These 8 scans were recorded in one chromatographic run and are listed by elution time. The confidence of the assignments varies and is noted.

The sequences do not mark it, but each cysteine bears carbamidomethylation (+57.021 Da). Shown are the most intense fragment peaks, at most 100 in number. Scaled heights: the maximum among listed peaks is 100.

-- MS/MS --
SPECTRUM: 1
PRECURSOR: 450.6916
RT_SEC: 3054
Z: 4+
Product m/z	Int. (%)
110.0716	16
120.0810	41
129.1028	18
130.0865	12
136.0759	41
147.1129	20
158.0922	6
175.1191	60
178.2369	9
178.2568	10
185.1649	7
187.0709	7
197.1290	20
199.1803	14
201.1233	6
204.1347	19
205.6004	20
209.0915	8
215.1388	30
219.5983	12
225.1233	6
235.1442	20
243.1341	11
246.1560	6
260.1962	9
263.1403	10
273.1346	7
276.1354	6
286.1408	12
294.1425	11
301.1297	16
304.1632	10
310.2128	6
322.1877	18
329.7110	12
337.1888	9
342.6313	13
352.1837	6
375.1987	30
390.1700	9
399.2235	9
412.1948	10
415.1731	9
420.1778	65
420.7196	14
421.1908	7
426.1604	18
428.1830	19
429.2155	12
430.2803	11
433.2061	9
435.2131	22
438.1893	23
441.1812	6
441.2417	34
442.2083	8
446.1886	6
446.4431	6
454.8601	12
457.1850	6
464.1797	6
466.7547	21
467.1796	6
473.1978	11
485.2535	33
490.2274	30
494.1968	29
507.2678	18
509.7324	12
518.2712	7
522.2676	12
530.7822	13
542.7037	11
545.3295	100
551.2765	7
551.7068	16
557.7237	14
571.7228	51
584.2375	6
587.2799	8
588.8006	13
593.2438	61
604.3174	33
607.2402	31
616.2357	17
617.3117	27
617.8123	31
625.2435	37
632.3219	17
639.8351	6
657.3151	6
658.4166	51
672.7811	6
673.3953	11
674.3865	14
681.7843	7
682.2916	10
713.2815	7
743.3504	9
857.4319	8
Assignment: HYHLFDYAGAPDAER with a calcium ion in place of two protons (+37.947 Da); the site is not settled
Match confidence: strong, 90%
Peak identities:
  420.1778 b3-18
  175.1191 y1
  571.7228 b9^2
  136.0759 Y immonium
  120.0810 F immonium
  625.2435 y11^2
  607.2402 b10^2
  375.1987 y3
  490.2274 y4
  438.1893 b3
  426.1604 b6^2
  616.2357 y11-18^2
  301.1297 b2
  110.0716 H immonium
  551.7068 y10^2
  219.5983 b3^2
  294.1425 y5^2
  473.1978 y4-17
  542.7037 y10-18^2
  304.1632 y2
  682.2916 y12^2 iso1
  587.2799 y5
  551.2765 b4
  713.2815 b12^2
  273.1346 a2
  681.7843 y12^2
  446.1886 p-18^4
  672.7811 y12-18^2
  446.4431 p-18^4 iso1
  158.0922 y1-17

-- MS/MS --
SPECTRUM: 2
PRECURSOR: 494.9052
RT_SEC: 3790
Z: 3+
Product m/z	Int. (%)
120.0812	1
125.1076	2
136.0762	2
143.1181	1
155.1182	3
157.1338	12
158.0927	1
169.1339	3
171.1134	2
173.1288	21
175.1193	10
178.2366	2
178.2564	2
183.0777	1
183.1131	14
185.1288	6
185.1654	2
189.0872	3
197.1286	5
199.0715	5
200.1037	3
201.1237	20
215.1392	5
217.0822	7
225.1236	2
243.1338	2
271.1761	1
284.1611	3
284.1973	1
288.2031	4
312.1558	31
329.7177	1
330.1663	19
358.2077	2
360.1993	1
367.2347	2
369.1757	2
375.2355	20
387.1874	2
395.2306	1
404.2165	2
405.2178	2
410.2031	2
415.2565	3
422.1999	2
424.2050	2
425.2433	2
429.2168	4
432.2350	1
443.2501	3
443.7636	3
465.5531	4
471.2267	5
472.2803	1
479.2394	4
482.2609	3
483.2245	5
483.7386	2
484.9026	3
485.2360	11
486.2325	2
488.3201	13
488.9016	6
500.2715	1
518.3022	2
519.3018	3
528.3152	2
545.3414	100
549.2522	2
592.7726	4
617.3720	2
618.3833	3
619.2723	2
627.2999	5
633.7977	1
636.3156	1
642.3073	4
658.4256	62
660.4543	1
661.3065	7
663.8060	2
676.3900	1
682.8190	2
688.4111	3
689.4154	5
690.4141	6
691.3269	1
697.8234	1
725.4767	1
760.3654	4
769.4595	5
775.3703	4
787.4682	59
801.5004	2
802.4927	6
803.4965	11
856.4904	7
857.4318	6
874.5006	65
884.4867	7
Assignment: unidentified

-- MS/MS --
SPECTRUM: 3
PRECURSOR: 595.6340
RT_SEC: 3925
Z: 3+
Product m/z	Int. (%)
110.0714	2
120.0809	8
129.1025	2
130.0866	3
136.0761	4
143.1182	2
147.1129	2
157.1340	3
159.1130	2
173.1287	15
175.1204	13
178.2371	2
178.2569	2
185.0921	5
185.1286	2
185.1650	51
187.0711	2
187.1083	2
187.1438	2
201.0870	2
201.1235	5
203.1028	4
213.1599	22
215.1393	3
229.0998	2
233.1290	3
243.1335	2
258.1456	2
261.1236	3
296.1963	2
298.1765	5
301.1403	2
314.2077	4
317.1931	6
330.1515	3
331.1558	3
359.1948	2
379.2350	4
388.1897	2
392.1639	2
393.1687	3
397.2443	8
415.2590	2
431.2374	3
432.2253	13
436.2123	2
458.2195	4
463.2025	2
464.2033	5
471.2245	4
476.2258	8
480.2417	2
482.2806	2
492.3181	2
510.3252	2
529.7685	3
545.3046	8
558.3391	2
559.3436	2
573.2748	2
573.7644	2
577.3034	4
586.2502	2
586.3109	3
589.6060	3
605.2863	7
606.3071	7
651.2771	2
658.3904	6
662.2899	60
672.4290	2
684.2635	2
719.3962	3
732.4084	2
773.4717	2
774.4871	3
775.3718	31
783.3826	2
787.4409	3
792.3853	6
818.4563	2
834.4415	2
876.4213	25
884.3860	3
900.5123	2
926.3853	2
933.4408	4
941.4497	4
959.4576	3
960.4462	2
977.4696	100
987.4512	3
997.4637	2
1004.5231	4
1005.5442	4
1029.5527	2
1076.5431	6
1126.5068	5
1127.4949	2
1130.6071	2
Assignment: SLDNSHTELELIDAAR as its M+1 isotope
Match confidence: very strong, 99%
Modifications: none
Calculated monoisotopic mass: 1782.8748 Da
Backbone bonds with an ion: 10 of 15
Protein match: Replicative DNA helicase loader DnaI (Moth_1184, Q2RJ91)
Peak identities:
  173.1287 a2
  432.2253 y4
  175.1204 y1
  545.3046 y5
  317.1931 y3
  792.3853 y14^2
  658.3904 y6
  1126.5068 b10
  201.1235 b2
  787.4409 y7
  884.3860 b8
  783.3826 y14-18^2
  1130.6071 y10
  997.4637 b9
  1029.5527 y9
  900.5123 y8
  110.0714 H immonium

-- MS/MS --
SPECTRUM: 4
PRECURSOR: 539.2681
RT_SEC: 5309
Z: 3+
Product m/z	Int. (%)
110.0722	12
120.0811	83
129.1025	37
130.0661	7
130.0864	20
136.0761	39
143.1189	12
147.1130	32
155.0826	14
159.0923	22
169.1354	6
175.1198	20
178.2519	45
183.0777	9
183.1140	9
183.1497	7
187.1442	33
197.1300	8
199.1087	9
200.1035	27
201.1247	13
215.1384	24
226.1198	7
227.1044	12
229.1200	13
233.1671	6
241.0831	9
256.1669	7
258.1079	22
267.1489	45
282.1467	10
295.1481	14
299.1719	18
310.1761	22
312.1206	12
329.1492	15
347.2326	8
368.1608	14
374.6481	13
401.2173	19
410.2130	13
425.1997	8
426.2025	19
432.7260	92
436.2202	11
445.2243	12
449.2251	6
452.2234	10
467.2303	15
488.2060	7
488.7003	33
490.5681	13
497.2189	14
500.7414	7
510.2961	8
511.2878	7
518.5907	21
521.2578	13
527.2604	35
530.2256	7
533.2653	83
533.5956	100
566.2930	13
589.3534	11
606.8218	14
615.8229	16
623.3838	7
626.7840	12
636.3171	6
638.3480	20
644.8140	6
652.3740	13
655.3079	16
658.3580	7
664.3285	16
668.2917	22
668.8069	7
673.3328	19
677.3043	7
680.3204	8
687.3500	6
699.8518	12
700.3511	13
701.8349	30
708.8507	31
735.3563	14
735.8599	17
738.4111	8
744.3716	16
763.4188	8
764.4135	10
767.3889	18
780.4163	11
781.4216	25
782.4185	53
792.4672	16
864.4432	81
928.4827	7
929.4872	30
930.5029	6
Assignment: QAADVIEIDLYTVK with a calcium ion in place of two protons (+37.947 Da) (unlocalised)
Match confidence: strong, 90%
Peak identities:
  533.5956 p-17^3
  533.2653 p-18^3
  136.0761 Y immonium
  129.1025 y1-18
  147.1130 y1
  708.8507 y12^2
  200.1035 b2
  258.1079 AAD internal
  130.0864 y1-17
  673.3328 y11^2
  735.8599 y13-17^2
  615.8229 y10^2
  744.3716 y13^2
  664.3285 y11-18^2
  467.2303 b5-18
  368.1608 b4-18
  606.8218 y10-18^2
  735.3563 y13-18^2
  700.3511 y12-17^2
  566.2930 y9^2
  699.8518 y12-18^2
  183.0777 b2-17
  347.2326 y3
  510.2961 y4
  738.4111 y6
  500.7414 y8-18^2
  623.3838 y5
  449.2251 y11^3

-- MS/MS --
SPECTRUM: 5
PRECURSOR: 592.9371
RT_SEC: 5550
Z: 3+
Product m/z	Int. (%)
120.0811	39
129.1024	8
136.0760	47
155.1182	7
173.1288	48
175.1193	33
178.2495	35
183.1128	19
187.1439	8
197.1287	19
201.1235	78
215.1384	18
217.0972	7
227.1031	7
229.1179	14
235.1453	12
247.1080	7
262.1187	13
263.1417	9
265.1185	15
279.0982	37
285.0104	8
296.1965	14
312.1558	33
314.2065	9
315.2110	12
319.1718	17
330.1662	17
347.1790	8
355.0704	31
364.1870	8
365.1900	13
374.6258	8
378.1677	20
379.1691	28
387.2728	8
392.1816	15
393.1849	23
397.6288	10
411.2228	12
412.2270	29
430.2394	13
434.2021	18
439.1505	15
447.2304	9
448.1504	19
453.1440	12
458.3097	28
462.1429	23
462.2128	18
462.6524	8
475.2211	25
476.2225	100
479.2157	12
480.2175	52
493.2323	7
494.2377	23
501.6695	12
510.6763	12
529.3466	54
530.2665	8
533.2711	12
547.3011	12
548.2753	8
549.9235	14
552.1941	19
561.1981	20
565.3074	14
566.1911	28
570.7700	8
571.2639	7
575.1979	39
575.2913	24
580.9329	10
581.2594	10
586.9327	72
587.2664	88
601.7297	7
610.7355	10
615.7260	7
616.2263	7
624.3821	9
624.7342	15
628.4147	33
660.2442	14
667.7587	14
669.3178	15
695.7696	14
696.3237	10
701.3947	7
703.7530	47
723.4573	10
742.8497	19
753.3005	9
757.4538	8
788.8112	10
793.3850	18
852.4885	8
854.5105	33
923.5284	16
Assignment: EYFGAGMEPEVAAIVR with a calcium ion in place of two protons (+37.947 Da) (unlocalised)
Match confidence: moderate, 75%
Peak identities:
  587.2664 p-17^3
  586.9327 p-18^3
  529.3466 y5
  136.0760 Y immonium
  120.0811 F immonium
  628.4147 y6
  854.5105 y8
  175.1193 y1
  458.3097 y4
  742.8497 y14^2
  265.1185 a2
  669.3178 y13^2
  549.9235 y15^3
  387.2728 y3
  757.4538 y7

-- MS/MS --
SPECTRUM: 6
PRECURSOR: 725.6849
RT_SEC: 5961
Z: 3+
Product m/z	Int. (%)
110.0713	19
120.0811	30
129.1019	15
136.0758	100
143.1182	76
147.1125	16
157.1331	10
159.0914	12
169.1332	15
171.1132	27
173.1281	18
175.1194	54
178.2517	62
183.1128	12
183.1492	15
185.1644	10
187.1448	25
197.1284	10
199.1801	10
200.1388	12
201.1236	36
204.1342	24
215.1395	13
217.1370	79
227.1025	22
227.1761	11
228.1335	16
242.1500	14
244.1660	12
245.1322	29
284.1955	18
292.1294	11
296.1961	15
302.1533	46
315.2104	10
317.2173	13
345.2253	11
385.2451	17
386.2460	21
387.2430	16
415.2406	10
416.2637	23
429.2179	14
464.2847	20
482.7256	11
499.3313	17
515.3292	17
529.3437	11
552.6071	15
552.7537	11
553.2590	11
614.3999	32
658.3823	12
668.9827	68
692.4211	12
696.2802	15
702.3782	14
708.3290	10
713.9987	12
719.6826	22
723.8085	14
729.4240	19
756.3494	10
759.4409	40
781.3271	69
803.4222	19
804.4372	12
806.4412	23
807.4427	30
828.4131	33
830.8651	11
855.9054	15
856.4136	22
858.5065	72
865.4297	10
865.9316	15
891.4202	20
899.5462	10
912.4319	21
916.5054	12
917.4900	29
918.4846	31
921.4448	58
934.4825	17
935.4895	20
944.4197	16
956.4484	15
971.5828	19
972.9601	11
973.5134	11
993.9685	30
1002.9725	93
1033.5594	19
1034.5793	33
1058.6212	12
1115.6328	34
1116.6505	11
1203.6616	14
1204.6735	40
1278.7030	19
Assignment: GIYGEYLINAQGEDVVAGIR + a calcium ion in place of two protons (+37.947 Da) (site open)
Match confidence: weak, 40%
Peak identities:
  136.0758 Y immonium
  1002.9725 y18^2
  143.1182 a2
  668.9827 y18^3
  921.4448 y17^2
  175.1194 y1
  828.4131 y15^2
  614.3999 y6
  993.9685 y18-18^2
  171.1132 b2
  416.2637 y4
  719.6826 p-18^3
  912.4319 y17-18^2
  729.4240 y7
  515.3292 y5
  228.1335 VAG internal
  242.1500 AGI internal
  345.2253 y3

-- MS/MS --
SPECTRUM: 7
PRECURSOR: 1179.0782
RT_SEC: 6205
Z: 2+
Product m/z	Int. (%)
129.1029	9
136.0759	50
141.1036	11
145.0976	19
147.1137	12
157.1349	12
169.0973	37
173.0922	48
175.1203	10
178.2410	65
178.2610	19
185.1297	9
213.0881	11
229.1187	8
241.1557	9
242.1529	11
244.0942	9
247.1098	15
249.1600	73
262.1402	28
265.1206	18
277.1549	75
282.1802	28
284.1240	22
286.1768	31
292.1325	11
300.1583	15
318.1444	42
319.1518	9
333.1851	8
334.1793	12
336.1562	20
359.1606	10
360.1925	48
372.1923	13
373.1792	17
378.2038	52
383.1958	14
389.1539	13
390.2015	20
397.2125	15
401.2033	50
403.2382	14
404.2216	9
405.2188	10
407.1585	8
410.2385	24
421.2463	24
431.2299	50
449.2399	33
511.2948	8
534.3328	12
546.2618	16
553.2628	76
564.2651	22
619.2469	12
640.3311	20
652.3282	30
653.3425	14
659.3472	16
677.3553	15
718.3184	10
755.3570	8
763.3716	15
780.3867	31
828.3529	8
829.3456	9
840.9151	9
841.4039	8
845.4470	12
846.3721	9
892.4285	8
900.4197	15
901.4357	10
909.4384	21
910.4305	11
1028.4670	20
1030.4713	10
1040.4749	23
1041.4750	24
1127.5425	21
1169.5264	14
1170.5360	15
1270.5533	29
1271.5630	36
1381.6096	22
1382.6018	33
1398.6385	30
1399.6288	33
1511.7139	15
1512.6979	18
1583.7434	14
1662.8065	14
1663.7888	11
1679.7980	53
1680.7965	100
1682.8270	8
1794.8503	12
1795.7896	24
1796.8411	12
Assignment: IYTALDPAIQTEMEQVYQDK as its M+1 isotope
Match confidence: very strong, 99%
Modifications: none
Calculated monoisotopic mass: 2355.1304 Da
Backbone bonds with an ion: 17 of 19
Peak identities:
  1680.7965 y14 iso1
  553.2628 y4
  277.1549 b2
  249.1600 a2
  1679.7980 y14
  378.2038 b3
  401.2033 TALD internal
  431.2299 b4-18
  136.0759 Y immonium
  360.1925 b3-18
  173.0922 TA internal
  318.1444 YTA-18 internal
  169.0973 PA internal
  1271.5630 y10 iso1
  449.2399 b4
  1382.6018 y11-17 iso1
  286.1768 TAL internal
  780.3867 y6
  1398.6385 y11
  652.3282 y5
  1270.5533 y10
  262.1402 y2
  282.1802 PAI internal
  421.2463 a4
  1041.4750 y8 iso1
  410.2385 PAIQ internal
  1040.4749 y8
  1381.6096 y11-17
  284.1240 DPA internal
  909.4384 y7
  336.1562 YTA internal
  640.3311 PAIQTE internal
  390.2015 y3
  145.0976 TA-28 internal
  265.1206 YT internal
  373.1792 y3-17
  659.3472 b6-18
  247.1098 YT-18 internal
  1170.5360 y9 iso1
  763.3716 y6-17
  677.3553 b6
  1511.7139 y12
  300.1583 ALD internal
  397.2125 ALDP internal
  1169.5264 y9
  372.1923 y3-18
  1794.8503 y15
  157.1349 AL-28 internal
  845.4470 b8
  147.1137 y1
  242.1529 IQ internal
  213.0881 DP internal
  292.1325 YQ internal
  141.1036 PA-28 internal
  359.1606 QTE internal
  185.1297 AL internal
  129.1029 y1-18
  244.0942 QD internal
  407.1585 YQD internal
  229.1187 LD internal

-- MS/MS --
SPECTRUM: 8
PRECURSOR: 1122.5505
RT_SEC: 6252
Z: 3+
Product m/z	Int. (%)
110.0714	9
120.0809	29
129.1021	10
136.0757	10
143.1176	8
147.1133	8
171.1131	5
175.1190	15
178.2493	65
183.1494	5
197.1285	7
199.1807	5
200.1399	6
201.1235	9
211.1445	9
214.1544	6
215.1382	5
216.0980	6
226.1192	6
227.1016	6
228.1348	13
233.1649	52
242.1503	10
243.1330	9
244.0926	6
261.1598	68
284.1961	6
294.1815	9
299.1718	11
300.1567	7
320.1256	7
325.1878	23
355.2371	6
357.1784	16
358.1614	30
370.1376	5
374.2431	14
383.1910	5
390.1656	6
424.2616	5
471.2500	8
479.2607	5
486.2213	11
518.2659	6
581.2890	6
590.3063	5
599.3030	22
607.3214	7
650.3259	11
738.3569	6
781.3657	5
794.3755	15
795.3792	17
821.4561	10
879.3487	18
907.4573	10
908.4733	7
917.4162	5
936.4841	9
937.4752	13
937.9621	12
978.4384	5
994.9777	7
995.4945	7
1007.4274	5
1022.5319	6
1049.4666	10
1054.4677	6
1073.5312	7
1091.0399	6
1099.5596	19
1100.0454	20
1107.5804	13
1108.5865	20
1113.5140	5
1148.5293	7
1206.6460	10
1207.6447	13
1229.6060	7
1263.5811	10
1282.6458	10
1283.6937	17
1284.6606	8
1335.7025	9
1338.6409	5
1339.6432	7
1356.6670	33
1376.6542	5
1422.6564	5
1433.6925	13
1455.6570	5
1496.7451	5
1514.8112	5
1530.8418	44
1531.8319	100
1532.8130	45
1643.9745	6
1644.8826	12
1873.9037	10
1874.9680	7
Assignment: FLIFGDSQSGDPLNPEYKPWHDTIQNAFK as its M+1 isotope
Match confidence: strong, 85%
Other candidates: FLIFGDSQSGDPLN(+0.98)PEYKPWHDTIQNAFK, very weak, 15%
The extra dalton could be deamidation or an isotope peak.
Modifications: none
Calculated monoisotopic mass: 3363.6200 Da
Backbone bonds with an ion: 14 of 28
Peak identities for the first candidate:
  261.1598 b2
  233.1649 a2
  1356.6670 y11
  120.0809 F immonium
  325.1878 PLN internal
  1099.5596 y18^2
  374.2431 b3
  937.4752 y15^2
  129.1021 y1-18
  136.0757 Y immonium
  821.4561 y7
  1263.5811 b22-18^2
  1873.9037 y15
  294.1815 y2
  936.4841 y8
  110.0714 H immonium
  147.1133 y1
  995.4945 b9
  1339.6432 y11-17
  320.1256 FGD internal
  607.3214 y5
  1073.5312 y9
  1091.0399 y18-17^2
  390.1656 PEY internal
  383.1910 GDPL internal
  479.2607 y4
  1422.6564 y25^2
  978.4384 b9-17
  1338.6409 y11-18

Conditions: The sample originates from Moorella thermoacetica ATCC 39073. Experimental condition: strain: ATCC 39073. Protein cleavage by trypsin. Which instrument and fragmentation? Orbitrap Fusion Lumos and HCD.